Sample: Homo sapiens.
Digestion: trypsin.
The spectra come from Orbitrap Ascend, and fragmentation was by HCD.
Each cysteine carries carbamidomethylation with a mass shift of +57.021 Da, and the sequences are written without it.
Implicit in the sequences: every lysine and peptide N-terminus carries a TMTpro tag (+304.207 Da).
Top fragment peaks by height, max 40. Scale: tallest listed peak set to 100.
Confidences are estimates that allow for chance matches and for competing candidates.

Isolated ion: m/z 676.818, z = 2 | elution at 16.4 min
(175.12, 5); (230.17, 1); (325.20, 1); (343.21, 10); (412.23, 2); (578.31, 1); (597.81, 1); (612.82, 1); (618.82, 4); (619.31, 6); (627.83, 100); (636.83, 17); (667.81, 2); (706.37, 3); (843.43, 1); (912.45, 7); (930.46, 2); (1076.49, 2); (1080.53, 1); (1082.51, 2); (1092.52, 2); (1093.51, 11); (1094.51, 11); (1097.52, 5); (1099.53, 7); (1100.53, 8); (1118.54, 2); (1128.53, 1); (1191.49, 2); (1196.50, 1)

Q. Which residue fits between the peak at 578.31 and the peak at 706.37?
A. The gap amounts to 128.06; the matching residue is glutamine (Q) at residue mass 128.06.

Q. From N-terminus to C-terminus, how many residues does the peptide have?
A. The peptide is 9 residues long.

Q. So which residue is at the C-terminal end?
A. Residue: arginine (R).

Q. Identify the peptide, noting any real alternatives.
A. SGEQHS(ph)PAR (prob. 99%)

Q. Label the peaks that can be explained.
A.
175.12	y1 +R
343.21	y3 +PA
578.31	b3 +SGE
706.37	b4 +Q
843.43	b5 +H
325.20	y3-18
412.23	y4-98
912.45	b6-98
627.83	p-98^2
667.81	p-18^2